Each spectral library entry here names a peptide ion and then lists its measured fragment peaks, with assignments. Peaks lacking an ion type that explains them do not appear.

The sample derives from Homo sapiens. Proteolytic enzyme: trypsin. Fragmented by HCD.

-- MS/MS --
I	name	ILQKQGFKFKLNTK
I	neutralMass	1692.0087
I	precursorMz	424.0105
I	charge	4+
120.0817,19 "imm(F)"
129.1031,100 "y1-H2O"
130.0867,11 "y1-NH3"
147.1138,15 "y1"
199.1818,52 "a2"
227.1765,8 "b2"
230.1508,3 "y2-H2O"
248.1620,11 "y2"
333.1578,3 "int QGF"
345.1784,2 "y3-NH3"
362.2070,10 "y3"
385.2214,2 "int QKQ"
475.2900,26 "y4"
480.2668,3 "int GFKF"
585.3694,2 "y5-H2O"
603.3857,12 "y5"
661.3857,3 "y11-NH3++"
669.9047,3 "y11++"
732.4450,7 "y6-H2O"
750.4572,24 "y6"
Estimated probability: 0.99

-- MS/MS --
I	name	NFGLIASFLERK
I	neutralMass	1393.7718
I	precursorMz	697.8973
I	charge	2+
120.0813,65 "imm(F)"
129.1020,12 "y1-H2O"
130.0866,8 "y1-NH3"
147.1121,8 "y1"
205.0973,38 "int FG"
234.1237,78 "a2"
262.1183,90 "b2"
303.2105,9 "y2"
319.1396,67 "b3"
432.2209,29 "b4"
567.3431,10 "y10++"
689.3882,13 "precursor-NH3++"
779.4455,36 "y6"
850.4794,65 "y7"
963.5662,100 "y8"
1133.6593,48 "y10"
Estimated probability: 0.99